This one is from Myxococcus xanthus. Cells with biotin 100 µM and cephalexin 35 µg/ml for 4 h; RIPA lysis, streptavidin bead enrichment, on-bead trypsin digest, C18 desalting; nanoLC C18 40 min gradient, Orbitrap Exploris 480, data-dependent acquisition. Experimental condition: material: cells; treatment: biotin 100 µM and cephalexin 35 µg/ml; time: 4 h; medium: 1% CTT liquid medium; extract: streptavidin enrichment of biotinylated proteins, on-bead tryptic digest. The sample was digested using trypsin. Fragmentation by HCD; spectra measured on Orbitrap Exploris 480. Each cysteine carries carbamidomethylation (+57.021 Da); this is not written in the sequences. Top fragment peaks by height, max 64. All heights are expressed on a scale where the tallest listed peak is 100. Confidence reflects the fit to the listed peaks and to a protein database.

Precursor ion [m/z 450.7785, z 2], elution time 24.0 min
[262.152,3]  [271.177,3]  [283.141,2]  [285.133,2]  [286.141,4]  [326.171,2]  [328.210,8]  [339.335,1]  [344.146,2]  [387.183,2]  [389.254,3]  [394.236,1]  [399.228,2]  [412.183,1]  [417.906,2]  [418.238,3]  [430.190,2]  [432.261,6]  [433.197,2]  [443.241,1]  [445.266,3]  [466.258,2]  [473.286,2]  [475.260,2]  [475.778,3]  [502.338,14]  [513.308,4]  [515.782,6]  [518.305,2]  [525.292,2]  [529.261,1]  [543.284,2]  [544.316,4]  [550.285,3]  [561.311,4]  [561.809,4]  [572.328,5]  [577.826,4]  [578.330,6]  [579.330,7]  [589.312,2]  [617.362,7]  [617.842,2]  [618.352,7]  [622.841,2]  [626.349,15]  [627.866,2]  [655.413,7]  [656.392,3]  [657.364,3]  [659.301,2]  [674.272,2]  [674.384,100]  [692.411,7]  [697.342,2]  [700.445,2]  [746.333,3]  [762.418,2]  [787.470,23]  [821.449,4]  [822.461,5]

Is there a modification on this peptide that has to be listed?
No, nothing to report.

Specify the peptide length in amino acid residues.
Residue count: 8.

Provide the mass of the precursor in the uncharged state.
A neutral mass of 899.542 Da follows from (m/z − 1.00728) × 2.

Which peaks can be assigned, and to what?
389.254 (y3 +TIR), 502.338 (y4 +L), 617.362 (y5 +D), 674.384 (y6 +G), 787.470 (y7 +L), 394.236 (y7^2+), 399.228 (b4), 271.177 (y2-NH3), 657.364 (y6-NH3), 286.141 (internal LGD)

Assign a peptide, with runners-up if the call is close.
{"LLGDLTIR": "99%"}